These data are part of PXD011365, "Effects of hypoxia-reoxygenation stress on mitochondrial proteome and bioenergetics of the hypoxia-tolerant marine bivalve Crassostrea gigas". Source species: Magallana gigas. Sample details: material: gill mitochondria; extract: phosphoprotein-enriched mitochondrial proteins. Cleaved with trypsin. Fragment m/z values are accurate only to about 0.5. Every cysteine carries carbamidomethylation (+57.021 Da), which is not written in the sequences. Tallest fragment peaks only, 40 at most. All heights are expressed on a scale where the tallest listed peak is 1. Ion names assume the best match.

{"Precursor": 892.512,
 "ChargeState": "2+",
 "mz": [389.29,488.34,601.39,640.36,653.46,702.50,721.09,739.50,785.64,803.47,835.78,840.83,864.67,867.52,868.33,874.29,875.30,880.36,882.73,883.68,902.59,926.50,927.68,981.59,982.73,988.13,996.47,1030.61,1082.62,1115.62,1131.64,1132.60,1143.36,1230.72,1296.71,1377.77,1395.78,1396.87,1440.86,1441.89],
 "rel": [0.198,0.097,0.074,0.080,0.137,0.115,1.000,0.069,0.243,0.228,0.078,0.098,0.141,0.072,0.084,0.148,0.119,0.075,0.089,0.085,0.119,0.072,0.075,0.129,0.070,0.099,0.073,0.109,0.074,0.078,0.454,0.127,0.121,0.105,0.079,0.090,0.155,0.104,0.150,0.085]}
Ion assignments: 389.29 -> y3, 488.34 -> y4, 601.39 -> y5, 702.50 -> y6, 803.47 -> y7, 902.59 -> y8, 1030.61 -> y9, 1131.64 -> y10, 1230.72 -> y11, 1440.86 -> y13, 721.09 -> y13^2+, 785.64 -> y14^2+, 653.46 -> b6, 981.59 -> b9, 1082.62 -> b10, 1296.71 -> b12, 1395.78 -> b13, 1377.77 -> b13-18, 982.73 -> b9 iso1, 1132.60 -> y10 iso1, 1396.87 -> b13 iso1, 1441.89 -> y13 iso1
Peptide matches:
1. TLEPLVTQVTTLVNQK: secure, 99%
Modified residues: none | Theoretical neutral mass: 1783.0091 Da | Bonds covered: 11 of 15 | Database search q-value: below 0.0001 | Observed mass: 1783.009 Da | Order not fixed by the main ion series: T1-L2, P4-L5, N14-K16